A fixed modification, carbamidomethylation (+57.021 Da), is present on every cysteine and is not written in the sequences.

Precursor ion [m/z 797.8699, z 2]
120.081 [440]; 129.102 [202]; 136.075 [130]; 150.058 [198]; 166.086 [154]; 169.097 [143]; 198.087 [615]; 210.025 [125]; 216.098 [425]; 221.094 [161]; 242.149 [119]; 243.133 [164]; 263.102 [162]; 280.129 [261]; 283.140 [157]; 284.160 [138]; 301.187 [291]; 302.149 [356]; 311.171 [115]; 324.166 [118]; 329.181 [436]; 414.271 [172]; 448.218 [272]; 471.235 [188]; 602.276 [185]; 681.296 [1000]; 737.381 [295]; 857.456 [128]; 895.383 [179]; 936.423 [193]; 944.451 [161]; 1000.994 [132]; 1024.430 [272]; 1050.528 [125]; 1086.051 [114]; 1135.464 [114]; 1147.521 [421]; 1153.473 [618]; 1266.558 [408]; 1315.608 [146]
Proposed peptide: GSALLEEVDPNPANF + a sodium ion in place of a proton (+21.982 Da) (site open), 90%
Fragment annotation: 120.081 immonium F, 166.086 y1, 169.097 internal-PA, 198.087 b3-H2O, 216.098 b3, 243.133 internal-LE, 263.102 y2-NH3, 280.129 y2, 283.140 internal-NPA, 301.187 a4, 311.171 b4-H2O, 329.181 b4, 448.218 y4, 895.383 y8, 936.423 b9, 1024.430 y9, 1135.464 y10-H2O, 1147.521 b11, 1153.473 y10, 1266.558 y11, 1315.608 b13

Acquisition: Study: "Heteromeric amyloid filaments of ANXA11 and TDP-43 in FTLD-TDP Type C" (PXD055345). Source species: Homo sapiens. Digestion enzyme: chymotrypsin. Fragment spectra were generated by HCD and measured on Q Exactive Plus.